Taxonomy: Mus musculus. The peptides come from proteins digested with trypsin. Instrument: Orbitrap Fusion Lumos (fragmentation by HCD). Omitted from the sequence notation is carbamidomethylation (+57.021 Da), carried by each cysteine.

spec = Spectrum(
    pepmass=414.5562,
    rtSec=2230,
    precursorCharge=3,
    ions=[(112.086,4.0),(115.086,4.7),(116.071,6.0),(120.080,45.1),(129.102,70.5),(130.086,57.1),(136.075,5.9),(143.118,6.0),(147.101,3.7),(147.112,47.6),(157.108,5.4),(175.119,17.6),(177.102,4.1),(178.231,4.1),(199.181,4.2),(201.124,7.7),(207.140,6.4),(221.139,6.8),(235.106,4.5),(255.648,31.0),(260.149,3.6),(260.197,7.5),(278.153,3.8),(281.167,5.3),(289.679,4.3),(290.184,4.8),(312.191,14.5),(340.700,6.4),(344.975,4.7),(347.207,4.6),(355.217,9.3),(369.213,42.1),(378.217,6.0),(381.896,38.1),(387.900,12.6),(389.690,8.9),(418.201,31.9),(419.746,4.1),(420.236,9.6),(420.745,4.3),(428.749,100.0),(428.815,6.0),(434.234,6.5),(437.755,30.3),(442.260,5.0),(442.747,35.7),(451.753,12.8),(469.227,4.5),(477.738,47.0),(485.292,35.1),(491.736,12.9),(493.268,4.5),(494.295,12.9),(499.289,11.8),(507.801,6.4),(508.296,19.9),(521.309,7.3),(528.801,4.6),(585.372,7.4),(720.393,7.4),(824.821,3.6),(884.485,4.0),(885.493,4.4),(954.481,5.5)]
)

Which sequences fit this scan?
1) RRQS[Phospho]LGGFLK (99%)

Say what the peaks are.
y1 at 147.112, y2 at 260.197, y5 at 521.309, b2²⁺ at 157.108, b3²⁺ at 221.139, b6²⁺ at 389.690, b7²⁺ at 418.201, b8²⁺ at 491.736, y1-H2O at 129.102, y1-NH3 at 130.086, y9-H3PO4²⁺ at 494.295, b4-H3PO4²⁺ at 255.648, b5-H3PO4²⁺ at 312.191, b6-H3PO4²⁺ at 340.700, b7-H3PO4²⁺ at 369.213, b8-H3PO4 at 884.485, b8-H3PO4²⁺ at 442.747, b9-H3PO4²⁺ at 499.289, p-H3PO4³⁺ at 381.896, imm(R-NH3) at 112.086, imm(F) at 120.080, b8-H3PO4 M+1 at 885.493

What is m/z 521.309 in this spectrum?
The ion observed at m/z 521.309 is y5. It represents the last 5 residues (GGFLK), charge 1+.

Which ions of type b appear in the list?
b2, b3, b6, b7 and b8.

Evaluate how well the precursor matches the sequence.
Theoretical m/z = 414.5553, thus error = +2.1 ppm.

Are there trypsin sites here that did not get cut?
2, after R1 and R2.